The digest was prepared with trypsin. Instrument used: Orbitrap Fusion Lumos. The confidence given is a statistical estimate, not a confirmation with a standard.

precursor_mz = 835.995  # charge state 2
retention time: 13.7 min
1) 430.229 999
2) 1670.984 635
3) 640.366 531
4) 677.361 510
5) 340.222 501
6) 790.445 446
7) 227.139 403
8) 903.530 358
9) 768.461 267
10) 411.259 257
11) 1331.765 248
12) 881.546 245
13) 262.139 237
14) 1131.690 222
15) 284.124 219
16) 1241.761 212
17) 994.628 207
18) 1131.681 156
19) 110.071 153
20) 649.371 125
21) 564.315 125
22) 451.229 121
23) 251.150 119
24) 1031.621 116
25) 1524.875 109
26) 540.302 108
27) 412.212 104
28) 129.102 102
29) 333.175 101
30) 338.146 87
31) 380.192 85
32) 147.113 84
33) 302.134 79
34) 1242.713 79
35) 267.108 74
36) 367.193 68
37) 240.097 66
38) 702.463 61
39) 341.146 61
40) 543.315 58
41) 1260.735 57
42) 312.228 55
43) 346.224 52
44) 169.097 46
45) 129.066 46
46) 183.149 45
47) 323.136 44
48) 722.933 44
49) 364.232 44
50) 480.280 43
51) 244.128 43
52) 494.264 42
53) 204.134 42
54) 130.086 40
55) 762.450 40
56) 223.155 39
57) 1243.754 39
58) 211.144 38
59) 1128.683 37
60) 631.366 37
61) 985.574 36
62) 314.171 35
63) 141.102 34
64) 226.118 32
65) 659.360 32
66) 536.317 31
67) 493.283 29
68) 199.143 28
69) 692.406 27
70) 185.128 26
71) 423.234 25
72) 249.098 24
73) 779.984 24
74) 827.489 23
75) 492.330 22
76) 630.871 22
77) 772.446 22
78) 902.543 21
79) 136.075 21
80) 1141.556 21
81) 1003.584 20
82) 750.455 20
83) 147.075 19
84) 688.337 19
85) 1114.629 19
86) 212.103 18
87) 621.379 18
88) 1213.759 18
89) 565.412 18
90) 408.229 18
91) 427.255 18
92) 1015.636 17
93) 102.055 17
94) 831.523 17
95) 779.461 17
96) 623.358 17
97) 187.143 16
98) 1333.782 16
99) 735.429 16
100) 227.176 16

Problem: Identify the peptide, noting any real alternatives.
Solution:
  [Acetyl]-ALLAEHLLKPLPADK (confidence 99%)

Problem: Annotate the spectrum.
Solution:
y1+ 147.113
y2+ 262.139
y3+ 333.175
y4+ 430.229
y5+ 543.315
y6+ 640.366
y7+ 768.461
y8+ 881.546
y9+ 994.628
y10+ 1131.690
y11+ 1260.735
y11++ 630.871
y12+ 1331.765
y13++ 722.933
b2+ 227.139
b3+ 340.222
b4+ 411.259
b5+ 540.302
b6+ 677.361
b7+ 790.445
b8+ 903.530
b9+ 1031.621
b10+ 1128.683
b11+ 1241.761
b11++ 621.379
b14+ 1524.875
y1-H2O+ 129.102
y1-NH3+ 130.086
y2-H2O+ 244.128
y7-H2O+ 750.455
y11-H2O+ 1242.713
a2+ 199.143
a3+ 312.228
a6+ 649.371
a7+ 762.450
a11+ 1213.759
precursor-NH3++ 827.489
precursor+ 1670.984
int(PA-CO) 141.102
int(PA) 169.097
int(PL-CO) 183.149
int(LA) 185.128
int(PL) 211.144
int(HL-CO) 223.155
int(LL) 227.176
int(EH-H2O) 249.098
int(HL) 251.150
int(EH) 267.108
int(PAD) 284.124
int(LAE) 314.171
int(AEH) 338.146
int(HLL) 364.232
int(EHL) 380.192
int(LLAE) 427.255
int(LAEH) 451.229
int(HLLK) 492.330
int(PLPAD) 494.264
Imm-E 102.055
Imm-H 110.071

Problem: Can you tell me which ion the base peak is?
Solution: Assignment for m/z 430.229: y4+, i.e. the last 4 residues (PADK), charge 1+.

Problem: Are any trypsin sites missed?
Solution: No, none.

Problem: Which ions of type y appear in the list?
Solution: y1, y2, y3, y4, y5, y6, y7, y8, y9, y10, y11, y12 and y13.

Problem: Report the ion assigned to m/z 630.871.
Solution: The ion observed at m/z 630.871 is y11++. It represents the last 11 residues (EHLLKPLPADK), charge 2+.